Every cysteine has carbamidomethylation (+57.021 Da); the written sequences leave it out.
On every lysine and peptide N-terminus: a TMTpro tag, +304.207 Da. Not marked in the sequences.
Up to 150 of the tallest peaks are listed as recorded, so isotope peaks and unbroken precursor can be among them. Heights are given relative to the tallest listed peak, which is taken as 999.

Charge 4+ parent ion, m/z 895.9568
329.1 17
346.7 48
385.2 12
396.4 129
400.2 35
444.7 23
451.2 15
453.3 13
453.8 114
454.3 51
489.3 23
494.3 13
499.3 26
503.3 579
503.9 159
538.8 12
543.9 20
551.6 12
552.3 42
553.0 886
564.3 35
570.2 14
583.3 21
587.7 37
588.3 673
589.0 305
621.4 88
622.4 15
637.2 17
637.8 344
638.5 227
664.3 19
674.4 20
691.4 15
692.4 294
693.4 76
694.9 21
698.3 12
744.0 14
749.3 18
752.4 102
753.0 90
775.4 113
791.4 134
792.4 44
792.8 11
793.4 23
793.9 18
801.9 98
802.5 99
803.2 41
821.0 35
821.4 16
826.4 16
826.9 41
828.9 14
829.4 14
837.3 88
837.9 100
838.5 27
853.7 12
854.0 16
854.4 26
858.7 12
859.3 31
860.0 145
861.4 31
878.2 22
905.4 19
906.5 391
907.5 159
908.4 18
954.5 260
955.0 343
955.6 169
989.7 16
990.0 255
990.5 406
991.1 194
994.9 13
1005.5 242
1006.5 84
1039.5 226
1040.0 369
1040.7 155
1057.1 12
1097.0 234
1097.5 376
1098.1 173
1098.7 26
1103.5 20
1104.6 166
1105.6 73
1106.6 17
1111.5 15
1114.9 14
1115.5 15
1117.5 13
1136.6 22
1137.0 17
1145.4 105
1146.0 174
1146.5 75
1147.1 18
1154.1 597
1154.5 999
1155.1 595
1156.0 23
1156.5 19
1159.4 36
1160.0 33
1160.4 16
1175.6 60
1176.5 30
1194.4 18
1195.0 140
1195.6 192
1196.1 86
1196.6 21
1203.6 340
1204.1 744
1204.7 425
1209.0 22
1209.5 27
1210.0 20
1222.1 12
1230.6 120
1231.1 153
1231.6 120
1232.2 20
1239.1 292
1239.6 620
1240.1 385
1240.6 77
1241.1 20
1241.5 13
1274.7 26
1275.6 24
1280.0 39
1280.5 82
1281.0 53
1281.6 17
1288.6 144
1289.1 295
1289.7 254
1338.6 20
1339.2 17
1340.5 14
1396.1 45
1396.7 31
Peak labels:
  583.3 y5+
  861.4 y7+ +YD
  990.5 y8+ +E
  552.3 y9++ +L
  955.0 y17++
  990.0 y18++ +A
  1040.0 y19++ +V
  1097.5 y20++ +D
  1154.5 y21++ +N
  1204.1 y22++ +V
  1239.1 y23++ +A
  1289.1 y24++ +V
  564.3 b3+ +SGD
  621.4 b4+ +G
  692.4 b5+ +A
  791.4 b6+ +V
  396.4 b6++
  906.5 b7+ +D
  453.8 b7++
  1005.5 b8+ +V
  503.3 b8++
  1104.6 b9+ +V
  1175.6 b10+ +A
  588.3 b10++
  1274.7 b11+ +V
  1240.1 b23++
  622.4 b4+ 13C
  693.4 b5+ 13C
  792.4 b6+ 13C
  907.5 b7+ 13C
  1006.5 b8+ 13C
  1176.5 b10+ 13C
  1275.6 b11+ 13C
Best match: SGDGAVDVVAVNDVAPTATLAHLLEYDSTYGR (confidence 0.99)
Chemical formula: C150[13C]7H247N39[15N]2O54; Monoisotopic mass: 3579.8018 Da; Mass error: -1.0 ppm; Share of listed intensity explained: 44%; Source protein: NAD-dependent glyceraldehyde-3-phosphate dehydrogenase (KY5_7208, A0A291QL37); Taxon: Streptomyces formicae; Precursor neutral mass: 3579.798 Da; Order taken from the database: S1-D3, P16-L23, Y26-D27, S28-R32

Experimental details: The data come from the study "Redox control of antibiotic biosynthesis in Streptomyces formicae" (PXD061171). organism=Streptomyces formicae. Sample conditions: material: whole-cell biomass; medium: SFM agar; time: 5 days growth. Enzymatic digestion was performed using trypsin. The instrument was Orbitrap Eclipse, and the fragmentation method was CID. Fragment tolerance: 0.5 m/z.